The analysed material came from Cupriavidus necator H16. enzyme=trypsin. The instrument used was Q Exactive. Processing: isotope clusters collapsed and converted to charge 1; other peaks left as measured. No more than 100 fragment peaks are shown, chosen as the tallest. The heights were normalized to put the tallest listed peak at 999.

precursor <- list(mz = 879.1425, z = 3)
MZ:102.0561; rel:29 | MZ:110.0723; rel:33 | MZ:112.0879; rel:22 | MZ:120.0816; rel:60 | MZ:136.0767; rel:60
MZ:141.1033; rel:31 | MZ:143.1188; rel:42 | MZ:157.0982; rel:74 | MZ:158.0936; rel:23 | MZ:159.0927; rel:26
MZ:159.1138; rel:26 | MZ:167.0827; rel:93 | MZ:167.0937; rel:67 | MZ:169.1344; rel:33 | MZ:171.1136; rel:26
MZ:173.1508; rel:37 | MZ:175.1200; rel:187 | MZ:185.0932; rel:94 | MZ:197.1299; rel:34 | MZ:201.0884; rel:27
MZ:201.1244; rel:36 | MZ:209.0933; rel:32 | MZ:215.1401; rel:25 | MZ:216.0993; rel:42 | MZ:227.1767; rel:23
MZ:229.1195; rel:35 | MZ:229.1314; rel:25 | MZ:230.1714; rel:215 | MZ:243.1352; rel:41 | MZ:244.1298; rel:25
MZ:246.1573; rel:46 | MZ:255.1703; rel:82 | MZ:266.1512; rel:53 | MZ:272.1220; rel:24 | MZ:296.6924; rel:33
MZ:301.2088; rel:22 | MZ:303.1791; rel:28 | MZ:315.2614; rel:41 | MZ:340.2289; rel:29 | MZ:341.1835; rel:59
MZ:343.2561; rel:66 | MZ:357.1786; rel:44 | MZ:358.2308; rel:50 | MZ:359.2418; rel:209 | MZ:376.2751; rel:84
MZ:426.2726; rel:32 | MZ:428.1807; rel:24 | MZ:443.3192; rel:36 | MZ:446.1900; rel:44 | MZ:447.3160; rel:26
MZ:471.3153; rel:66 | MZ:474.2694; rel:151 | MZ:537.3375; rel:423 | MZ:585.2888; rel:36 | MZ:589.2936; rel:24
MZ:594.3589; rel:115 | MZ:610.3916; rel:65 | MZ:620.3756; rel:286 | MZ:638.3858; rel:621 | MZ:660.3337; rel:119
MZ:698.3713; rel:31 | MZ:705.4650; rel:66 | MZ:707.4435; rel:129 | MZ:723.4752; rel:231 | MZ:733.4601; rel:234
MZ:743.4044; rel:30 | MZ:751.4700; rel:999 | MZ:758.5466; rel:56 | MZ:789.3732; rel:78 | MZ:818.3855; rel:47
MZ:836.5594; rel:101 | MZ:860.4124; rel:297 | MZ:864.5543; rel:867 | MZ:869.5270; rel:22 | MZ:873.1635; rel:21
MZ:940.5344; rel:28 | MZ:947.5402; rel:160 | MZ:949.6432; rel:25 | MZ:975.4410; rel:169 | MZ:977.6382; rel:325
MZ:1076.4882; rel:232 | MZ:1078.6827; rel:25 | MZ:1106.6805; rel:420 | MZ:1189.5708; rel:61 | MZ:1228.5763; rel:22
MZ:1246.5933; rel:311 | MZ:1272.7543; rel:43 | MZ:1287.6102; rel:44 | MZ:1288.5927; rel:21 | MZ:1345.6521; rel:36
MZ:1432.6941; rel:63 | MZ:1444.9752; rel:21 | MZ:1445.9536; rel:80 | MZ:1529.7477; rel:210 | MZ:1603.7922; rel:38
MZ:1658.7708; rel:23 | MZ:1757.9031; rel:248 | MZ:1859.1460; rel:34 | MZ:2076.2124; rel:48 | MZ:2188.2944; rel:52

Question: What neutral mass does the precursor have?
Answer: 2634.406 Da, the result of (m/z minus 1.00728) times 3.

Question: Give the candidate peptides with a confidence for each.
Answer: [+229.1629]-IH[+57.0215]TLIIEPSVGLTDAEADDIAR [90%]

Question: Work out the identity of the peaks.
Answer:
y1	175.12
y2	246.16
y3	359.24
y4	474.27
y5	589.29
y6	660.33
y7	789.37
y8	860.41
y9	975.44
y10	1076.49
y11	1189.57
y12	1246.59
y13	1345.65
y14	1432.69
y15	1529.75
b1	343.26
b2	537.34
b3	638.39
b4	751.47
b5	864.55
b6	977.64
b7	1106.68
y1-NH3	158.09
y2-NH3	229.13
y12-H2O	1228.58
b3-H2O	620.38
b4-H2O	733.46
b9-H2O	1272.75
a1	315.26
a3	610.39
a4	723.48
a5	836.56
a6	949.64
a7	1078.68
int. GL-CO	143.12
int. VG	157.10
int. PS-H2O	167.08
int. GL	171.11
int. PS	185.09
int. TL-H2O	197.13
int. AE	201.09
int. DI-CO	201.12
int. TL	215.14
int. LI	227.18
int. DI	229.12
int. IE	243.14
int. SVG	244.13
int. PSVG	341.18
immonium E	102.06
immonium H	110.07
immonium R-NH3	112.09
cleaved tag	230.17